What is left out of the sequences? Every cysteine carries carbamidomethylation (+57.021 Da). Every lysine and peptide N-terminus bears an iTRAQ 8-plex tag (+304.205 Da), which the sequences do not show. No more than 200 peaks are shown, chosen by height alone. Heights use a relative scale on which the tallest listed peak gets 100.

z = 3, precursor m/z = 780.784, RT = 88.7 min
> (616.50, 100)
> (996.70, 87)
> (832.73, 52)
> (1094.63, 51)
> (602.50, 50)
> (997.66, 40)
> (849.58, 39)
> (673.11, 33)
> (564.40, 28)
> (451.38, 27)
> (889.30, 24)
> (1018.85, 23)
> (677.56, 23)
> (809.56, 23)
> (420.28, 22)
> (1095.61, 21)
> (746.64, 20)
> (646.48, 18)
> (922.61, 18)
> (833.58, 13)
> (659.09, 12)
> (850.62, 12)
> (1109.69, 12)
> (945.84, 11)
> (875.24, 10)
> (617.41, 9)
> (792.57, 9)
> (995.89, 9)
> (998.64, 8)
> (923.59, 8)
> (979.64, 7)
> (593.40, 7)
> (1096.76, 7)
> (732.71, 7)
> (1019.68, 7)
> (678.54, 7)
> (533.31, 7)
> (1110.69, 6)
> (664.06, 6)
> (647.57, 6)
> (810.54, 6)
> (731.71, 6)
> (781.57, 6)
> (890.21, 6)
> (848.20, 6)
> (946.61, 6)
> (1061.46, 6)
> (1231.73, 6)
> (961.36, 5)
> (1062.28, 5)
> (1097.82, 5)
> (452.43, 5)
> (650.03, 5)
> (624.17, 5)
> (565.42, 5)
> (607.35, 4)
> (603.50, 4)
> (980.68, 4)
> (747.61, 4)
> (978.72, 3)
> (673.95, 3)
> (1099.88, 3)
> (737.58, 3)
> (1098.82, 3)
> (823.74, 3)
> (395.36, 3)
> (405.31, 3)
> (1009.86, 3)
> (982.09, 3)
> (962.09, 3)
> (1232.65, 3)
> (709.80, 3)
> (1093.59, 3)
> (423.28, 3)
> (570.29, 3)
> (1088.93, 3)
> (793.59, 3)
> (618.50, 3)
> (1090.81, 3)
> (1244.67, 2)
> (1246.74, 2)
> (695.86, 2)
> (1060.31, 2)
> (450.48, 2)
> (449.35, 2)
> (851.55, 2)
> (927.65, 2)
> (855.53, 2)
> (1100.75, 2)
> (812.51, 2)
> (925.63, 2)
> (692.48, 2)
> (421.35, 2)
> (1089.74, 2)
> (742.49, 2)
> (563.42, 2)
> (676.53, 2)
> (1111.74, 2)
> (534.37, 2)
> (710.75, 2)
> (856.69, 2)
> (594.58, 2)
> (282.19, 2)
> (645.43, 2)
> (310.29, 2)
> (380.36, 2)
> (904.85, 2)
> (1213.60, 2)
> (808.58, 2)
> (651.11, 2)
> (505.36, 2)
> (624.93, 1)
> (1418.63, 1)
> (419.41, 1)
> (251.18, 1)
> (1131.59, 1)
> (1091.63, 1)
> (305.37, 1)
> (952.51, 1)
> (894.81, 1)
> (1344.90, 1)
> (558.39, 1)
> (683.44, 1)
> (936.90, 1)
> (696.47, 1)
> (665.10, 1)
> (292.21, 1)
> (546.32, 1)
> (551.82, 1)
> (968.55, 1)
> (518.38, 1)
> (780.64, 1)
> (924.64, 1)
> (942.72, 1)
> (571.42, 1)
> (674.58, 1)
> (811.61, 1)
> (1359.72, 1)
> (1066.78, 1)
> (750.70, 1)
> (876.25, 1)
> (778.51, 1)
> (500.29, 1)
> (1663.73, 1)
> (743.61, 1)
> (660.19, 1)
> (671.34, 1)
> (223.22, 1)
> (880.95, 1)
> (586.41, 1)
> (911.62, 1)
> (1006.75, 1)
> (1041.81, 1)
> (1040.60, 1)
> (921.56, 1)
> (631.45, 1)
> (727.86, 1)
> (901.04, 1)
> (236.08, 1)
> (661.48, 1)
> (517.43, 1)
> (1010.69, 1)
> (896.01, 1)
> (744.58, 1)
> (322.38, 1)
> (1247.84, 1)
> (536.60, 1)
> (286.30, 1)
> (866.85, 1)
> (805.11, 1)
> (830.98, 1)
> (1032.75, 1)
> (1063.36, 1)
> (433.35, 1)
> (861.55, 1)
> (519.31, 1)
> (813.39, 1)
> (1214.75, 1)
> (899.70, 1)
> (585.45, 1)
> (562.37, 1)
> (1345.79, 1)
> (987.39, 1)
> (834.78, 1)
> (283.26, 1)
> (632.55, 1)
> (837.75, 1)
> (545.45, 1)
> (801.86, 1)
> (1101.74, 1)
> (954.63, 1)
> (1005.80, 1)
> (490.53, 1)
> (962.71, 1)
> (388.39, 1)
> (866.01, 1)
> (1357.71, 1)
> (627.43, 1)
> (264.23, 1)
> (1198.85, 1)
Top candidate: DILYIGDHIFGDILK - 99%
Molecular formula: C96[13C]14H174N24[15N]2O29; Calculated mass: 2339.3350 Da; Matched intensity: 63%; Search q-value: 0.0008
Assigned peaks:
mz,ion
451.38,y1
564.40,y2
677.56,y3
792.57,y4
849.58,y5
996.70,y6
1109.69,y7
1246.74,y8
624.17,y8^2
848.20,y12^2
420.28,b1
533.31,b2
646.48,b3
809.56,b4
922.61,b5
1094.63,b7
1231.73,b8
616.50,b8^2
673.11,b9^2
746.64,b10^2
832.73,b12^2
889.30,b13^2
945.84,b14^2
978.72,y6-18
421.35,b1 M+1
452.43,y1 M+1
534.37,b2 M+1
565.42,y2 M+1
647.57,b3 M+1
678.54,y3 M+1
793.59,y4 M+1
810.54,b4 M+1
850.62,y5 M+1
923.59,b5 M+1
997.66,y6 M+1
1095.61,b7 M+1
1110.69,y7 M+1
1232.65,b8 M+1
1247.84,y8 M+1

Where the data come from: The material is from Rattus rattus. Recorded for this sample: material: INS-1E insulinoma cells; strain: INS-1E. The sample was digested using trypsin. The instrument was LTQ Orbitrap Velos, and the fragmentation method was CID. MS2 resolution: low (0.5 m/z tolerance).